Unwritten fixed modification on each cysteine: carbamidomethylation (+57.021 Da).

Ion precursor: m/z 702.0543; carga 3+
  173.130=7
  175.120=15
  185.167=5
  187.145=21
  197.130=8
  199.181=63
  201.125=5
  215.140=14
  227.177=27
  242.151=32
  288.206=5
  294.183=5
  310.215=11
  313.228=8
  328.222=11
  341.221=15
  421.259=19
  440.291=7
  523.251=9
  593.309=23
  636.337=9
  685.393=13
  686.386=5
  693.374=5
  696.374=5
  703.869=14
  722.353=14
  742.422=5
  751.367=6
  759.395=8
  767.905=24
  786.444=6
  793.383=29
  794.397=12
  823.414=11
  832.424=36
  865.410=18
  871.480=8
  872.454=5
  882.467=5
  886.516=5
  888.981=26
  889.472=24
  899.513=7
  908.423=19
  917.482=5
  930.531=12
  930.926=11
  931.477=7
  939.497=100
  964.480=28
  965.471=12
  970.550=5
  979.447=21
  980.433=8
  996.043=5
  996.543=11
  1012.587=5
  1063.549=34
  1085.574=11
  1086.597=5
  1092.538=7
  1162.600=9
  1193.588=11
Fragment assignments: {"y1": 175.120, "int(IT-CO)": 187.145, "int(IT-H2O)": 197.130, "a2": 199.181, "int(IT)": 215.140, "b2": 227.177, "b3-H2O": 310.215, "b3": 328.222, "y3": 421.259, "y5": 593.309, "p-NH3^3": 696.374, "y13^2": 703.869, "y6": 722.353, "y14-NH3^2": 759.395, "y14^2": 767.905, "y7": 793.383, "y15-H2O^2": 823.414, "y15^2": 832.424, "y16^2": 888.981, "y8": 908.423, "y17^2": 939.497, "y9": 979.447, "y18^2": 996.043, "y18^2 13C": 996.543, "b9": 1012.587, "y10": 1092.538, "y11": 1193.588}
What it could be:
- LITLEQGK[Dimethyl]TLADAEGDVFR - fairly confident, 85%
PTMs: dimethylation on K8 | Theoretical neutral mass: 2103.1212 Da | Mass error: +9.4 ppm | Matched intensity: 60% | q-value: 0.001 | Protein match: Methylmalonate-semialdehyde/malonate-semialdehyde dehydrogenase [acylating], mitochondrial (ALDH6A1, Q02252) | Location: 122-140

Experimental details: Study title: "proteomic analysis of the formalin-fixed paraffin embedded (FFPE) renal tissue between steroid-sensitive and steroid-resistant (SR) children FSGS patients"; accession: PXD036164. Source organism: Homo sapiens. Recorded for this sample: material: kidney biopsy, formalin-fixed paraffin-embedded; clinical group: focal segmental glomerulosclerosis (children). The digestion used trypsin. Instrument used: Q Exactive HF. Fragmentation used: HCD.